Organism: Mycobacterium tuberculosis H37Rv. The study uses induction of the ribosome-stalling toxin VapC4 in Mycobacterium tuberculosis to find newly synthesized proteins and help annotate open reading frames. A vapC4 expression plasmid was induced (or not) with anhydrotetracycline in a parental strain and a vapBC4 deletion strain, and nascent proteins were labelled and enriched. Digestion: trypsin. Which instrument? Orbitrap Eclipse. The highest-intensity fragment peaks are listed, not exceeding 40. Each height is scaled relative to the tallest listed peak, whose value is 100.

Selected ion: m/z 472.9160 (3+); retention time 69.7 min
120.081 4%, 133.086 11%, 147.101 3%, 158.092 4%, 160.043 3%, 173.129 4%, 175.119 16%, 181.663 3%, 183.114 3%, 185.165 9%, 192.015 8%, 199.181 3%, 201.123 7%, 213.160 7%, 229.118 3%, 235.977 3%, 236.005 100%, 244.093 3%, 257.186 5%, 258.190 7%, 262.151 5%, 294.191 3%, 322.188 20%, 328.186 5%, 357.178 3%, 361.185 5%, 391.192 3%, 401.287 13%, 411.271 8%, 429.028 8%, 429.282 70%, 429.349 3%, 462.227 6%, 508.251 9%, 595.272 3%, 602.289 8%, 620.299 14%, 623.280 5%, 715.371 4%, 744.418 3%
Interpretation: EVVLDQLGTAESR
Confidence: 99%
Alternative assignments: none
Mods: none
Formula: C59H101N17O23
Calculated mass: 1415.7256 Da
Precursor mass error: +0.4 ppm
Cleavages seen: 7 of 12
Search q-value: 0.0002
Organism: Mycobacterium tuberculosis
Precursor neutral mass: 1415.726 Da
Order taken from the database: E1-V2, L4-L7, G8-T9
Peak labels:
- y1, 175.12
- y6, 620.30
- y6-H2O, 602.29
- a2, 201.12
- y4, 462.23
- y2, 262.15
- b3, 328.19
- y1-NH3, 158.09
- y7-H2O, 715.37
- y3, 391.19
- b2, 229.12